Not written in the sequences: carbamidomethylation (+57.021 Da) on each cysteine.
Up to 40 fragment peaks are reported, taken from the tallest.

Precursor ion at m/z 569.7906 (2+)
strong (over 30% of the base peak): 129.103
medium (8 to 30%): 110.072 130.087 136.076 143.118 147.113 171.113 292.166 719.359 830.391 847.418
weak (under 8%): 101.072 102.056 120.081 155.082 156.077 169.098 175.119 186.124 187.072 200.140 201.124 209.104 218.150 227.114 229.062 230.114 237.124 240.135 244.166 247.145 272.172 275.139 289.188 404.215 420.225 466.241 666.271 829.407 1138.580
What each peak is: 129.10 is y1-H2O; 136.08 is imm Y; 147.11 is y1; 292.17 is b2; 847.42 is y8; 130.09 is y1-NH3; 830.39 is y8-NH3; 719.36 is y7; 404.22 is y4; 289.19 is y3; 101.07 is imm Q; 420.23 is b3; 275.14 is b2-NH3; 200.14 is y2-H2O; 218.15 is y2; 829.41 is y8-H2O; 201.12 is y2-NH3; 1138.58 is precursor
Possible sequences:
1) YKQSLDDAAK, probability 0.99
Mods: none | Theoretical neutral mass: 1137.5666 Da | Backbone bonds with an ion: 6 of 9 | From protein: Desmoplakin (Dsp, E9Q557) | Taxon: Mus musculus | Stretches of unproven order: Y1-K2, S4-D6

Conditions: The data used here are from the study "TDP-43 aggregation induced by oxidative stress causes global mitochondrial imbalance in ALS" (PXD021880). The biological source of the sample is Mus musculus. Enzyme used for proteolysis: trypsin. For these measurements the instrument was Q Exactive HF. The peak lists were processed by MaxQuant, which moves fragments of known charge to their 1+ m/z.